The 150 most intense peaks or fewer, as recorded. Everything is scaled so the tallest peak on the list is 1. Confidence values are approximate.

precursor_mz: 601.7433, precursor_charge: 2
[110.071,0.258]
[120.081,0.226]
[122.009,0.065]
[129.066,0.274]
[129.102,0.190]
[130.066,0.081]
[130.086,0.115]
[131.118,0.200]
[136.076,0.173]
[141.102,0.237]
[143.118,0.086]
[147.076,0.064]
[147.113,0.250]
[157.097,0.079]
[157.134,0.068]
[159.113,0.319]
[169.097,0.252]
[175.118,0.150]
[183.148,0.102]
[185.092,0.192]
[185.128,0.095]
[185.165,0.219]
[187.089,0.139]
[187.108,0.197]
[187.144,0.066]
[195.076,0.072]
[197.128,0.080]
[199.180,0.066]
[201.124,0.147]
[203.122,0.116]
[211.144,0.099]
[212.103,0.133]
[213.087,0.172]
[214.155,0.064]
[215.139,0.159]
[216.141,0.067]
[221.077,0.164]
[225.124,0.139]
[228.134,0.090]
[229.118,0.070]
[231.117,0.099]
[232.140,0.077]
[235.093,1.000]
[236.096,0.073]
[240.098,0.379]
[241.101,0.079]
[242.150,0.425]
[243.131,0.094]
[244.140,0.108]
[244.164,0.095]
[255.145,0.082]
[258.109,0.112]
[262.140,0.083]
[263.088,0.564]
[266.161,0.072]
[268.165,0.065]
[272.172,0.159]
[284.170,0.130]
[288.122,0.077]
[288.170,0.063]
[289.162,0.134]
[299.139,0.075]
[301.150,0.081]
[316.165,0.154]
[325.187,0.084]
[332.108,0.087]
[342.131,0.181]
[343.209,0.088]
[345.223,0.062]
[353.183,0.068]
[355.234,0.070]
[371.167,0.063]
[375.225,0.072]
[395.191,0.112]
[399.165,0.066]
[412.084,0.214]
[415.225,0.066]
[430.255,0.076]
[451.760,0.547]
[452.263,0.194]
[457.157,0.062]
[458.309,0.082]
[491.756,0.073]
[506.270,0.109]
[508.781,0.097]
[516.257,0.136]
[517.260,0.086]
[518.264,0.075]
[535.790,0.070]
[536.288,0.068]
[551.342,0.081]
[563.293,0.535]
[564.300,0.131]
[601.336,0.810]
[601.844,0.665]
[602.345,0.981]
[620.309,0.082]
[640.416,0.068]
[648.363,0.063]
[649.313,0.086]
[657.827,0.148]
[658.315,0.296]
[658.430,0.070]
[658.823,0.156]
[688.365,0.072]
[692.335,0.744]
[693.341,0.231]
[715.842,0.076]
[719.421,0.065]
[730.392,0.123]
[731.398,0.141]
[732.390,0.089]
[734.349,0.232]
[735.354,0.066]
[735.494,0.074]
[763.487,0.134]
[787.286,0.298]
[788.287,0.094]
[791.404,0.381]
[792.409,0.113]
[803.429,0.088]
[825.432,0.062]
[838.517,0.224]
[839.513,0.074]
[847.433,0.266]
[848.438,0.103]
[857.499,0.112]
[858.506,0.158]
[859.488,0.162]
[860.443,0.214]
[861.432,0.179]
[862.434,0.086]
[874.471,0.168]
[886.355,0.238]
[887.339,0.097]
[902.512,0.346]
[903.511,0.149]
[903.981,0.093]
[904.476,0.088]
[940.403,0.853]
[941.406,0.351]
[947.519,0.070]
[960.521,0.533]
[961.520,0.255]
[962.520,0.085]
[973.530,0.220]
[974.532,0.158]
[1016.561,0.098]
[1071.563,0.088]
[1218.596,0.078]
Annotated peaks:
ion	m/z
a1	122.009
imm. Y	136.076
y1	175.118
a2	235.093
a2 isotope	236.096
y2-NH3	255.145
b2	263.088
y2	272.172
y3	343.209
b3	412.084
y4	506.270
y5	563.293
y5 isotope	564.300
y6	692.335
y6 isotope	693.341
y7	791.404
y7 isotope	792.409
y8	940.403
y8 isotope	941.406
Likeliest peptide: C(mmts)LC(mmts)VEGYAPR
P(correct): 99%
From protein: Prolow-density lipoprotein receptor-related protein 1 (Lrp1, G3V928)
Location: 3006-3015
Observed mass: 1201.472 Da
Order not fixed by the main ion series: C1-L2

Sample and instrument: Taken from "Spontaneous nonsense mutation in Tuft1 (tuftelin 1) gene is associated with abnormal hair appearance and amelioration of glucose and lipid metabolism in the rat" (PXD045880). Derived from Rattus norvegicus. The digestion used trypsin. Instrument: Orbitrap Exploris 480 (fragmentation by HCD).